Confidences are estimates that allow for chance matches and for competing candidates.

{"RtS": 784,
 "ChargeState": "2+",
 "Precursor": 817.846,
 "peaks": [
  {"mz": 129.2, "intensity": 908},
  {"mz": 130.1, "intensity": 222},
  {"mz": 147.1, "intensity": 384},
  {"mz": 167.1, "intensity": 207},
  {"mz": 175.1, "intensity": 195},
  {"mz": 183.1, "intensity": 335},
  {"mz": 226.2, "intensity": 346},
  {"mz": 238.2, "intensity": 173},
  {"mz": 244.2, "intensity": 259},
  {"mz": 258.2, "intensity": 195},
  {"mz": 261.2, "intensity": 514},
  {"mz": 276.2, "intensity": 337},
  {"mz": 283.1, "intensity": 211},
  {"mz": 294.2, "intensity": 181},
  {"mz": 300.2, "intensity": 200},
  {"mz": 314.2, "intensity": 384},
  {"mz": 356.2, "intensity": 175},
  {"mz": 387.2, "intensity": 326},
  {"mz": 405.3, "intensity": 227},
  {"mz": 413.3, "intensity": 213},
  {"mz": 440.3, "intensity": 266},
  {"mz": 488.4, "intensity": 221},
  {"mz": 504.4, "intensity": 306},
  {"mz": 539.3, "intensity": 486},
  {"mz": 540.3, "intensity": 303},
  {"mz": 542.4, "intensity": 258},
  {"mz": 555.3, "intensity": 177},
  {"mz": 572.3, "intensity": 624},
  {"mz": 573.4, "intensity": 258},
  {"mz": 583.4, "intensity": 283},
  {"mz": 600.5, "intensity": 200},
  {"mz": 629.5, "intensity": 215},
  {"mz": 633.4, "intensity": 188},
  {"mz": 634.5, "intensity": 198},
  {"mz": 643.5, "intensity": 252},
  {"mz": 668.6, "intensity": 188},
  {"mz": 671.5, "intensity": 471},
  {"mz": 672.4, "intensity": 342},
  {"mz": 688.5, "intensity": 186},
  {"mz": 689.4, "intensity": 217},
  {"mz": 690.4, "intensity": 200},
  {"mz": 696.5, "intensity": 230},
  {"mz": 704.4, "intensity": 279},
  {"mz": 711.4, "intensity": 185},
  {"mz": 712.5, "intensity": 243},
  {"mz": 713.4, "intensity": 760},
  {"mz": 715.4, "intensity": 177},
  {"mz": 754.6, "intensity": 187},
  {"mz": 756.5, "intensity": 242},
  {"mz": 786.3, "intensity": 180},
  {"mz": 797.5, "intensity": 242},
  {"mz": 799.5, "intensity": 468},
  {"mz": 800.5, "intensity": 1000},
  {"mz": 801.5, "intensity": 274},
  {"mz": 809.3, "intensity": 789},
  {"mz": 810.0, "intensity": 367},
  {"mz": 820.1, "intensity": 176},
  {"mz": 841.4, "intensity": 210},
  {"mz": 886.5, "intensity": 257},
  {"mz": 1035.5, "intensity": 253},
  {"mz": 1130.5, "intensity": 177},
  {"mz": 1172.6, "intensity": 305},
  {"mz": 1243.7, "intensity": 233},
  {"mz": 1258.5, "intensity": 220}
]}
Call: [Carbamidomethyl]-QNYHEEC[Carbamidomethyl]EAGVNK (0.65)
Neutral mass: 1633.677 Da
Fragment annotation: 129.2 -> y1-H2O, 147.1 -> y1, 244.2 -> y2-NH3, 261.2 -> y2, 283.1 -> b2-NH3, 300.2 -> b2, 488.4 -> y5, 583.4 -> b4-NH3, 668.6 -> y11 2+, 711.4 -> b5-H2O, 712.5 -> b5-NH3, 809.3 -> precursor-H2O 2+, 841.4 -> b6-NH3, 1035.5 -> y9, 1130.5 -> b8-NH3, 1172.6 -> y10, 1258.5 -> b10-NH3

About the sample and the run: Organism: Exaiptasia diaphana. Conditions of this sample: material: host tissue fraction (symbionts removed). The protease here was trypsin. The fragmentation method was HCD, and the measurements were made on Orbitrap Fusion Lumos. The fragment scans are low resolution (about ±0.5 m/z).